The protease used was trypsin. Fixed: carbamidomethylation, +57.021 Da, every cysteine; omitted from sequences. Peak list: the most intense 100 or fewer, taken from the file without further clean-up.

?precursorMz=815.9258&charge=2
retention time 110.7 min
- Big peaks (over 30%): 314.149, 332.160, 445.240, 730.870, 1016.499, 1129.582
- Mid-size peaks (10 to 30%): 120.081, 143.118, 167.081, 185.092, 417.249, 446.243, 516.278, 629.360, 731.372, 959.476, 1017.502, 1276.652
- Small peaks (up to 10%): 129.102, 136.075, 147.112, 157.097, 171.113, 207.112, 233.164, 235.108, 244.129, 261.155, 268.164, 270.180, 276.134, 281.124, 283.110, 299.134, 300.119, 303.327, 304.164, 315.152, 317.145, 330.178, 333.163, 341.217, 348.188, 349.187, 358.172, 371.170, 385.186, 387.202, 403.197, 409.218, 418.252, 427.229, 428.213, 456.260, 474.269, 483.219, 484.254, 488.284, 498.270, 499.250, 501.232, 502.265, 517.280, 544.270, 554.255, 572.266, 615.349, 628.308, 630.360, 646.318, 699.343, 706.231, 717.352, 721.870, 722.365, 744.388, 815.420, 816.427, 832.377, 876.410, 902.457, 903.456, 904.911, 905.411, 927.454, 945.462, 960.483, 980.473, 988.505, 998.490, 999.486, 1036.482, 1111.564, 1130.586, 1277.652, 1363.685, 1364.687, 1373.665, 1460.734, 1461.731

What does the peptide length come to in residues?
A total of 17 residues.

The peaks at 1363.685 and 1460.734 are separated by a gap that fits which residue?
The peaks are 97.049 apart, matching proline (P) with residue mass 97.053.

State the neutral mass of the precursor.
Multiplying (m/z − 1.00728) by 2 gives a neutral mass of 1629.837 Da.

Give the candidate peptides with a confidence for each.
AVPSFIGGSADLAPSNK [0.90]; or GIPSFLGGSADLAPSNK [0.10]

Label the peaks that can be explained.
147.11 [y1], 261.16 [y2], 348.19 [y3], 445.24 [y4], 516.28 [y5], 629.36 [y6], 744.39 [y7], 902.46 [y9], 959.48 [y10], 1016.50 [y11], 1129.58 [y12], 1276.65 [y13], 1363.69 [y14], 1460.73 [y15], 730.87 [y15^2], 171.11 [b2], 268.16 [b3], 502.27 [b5], 615.35 [b6], 129.10 [y1-18], 244.13 [y2-17], 330.18 [y3-18], 427.23 [y4-18], 428.21 [y4-17], 498.27 [y5-18], 499.25 [y5-17], 998.49 [y11-18], 1111.56 [y12-18], 721.87 [y15-18^2], 484.25 [b5-18], 143.12 [a2], 474.27 [a5], 157.10 [internal PS-28], 167.08 [internal PS-18], 185.09 [internal PS], 207.11 [internal SF-28], 235.11 [internal SF], 281.12 [internal PSN-18], 299.13 [internal PSN], 314.15 [internal PSF-18], 332.16 [internal PSF], 120.08 [imm F], 315.15 [internal PSF-18 M+1], 333.16 [internal PSF M+1], 446.24 [y4 M+1], 517.28 [y5 M+1], 630.36 [y6 M+1], 722.37 [y15-18^2 M+1], 731.37 [y15^2 M+1], 903.46 [y9 M+1], 960.48 [y10 M+1], 999.49 [y11-18 M+1], 1017.50 [y11 M+1], 1130.59 [y12 M+1], 1277.65 [y13 M+1], 1364.69 [y14 M+1], 1461.73 [y15 M+1]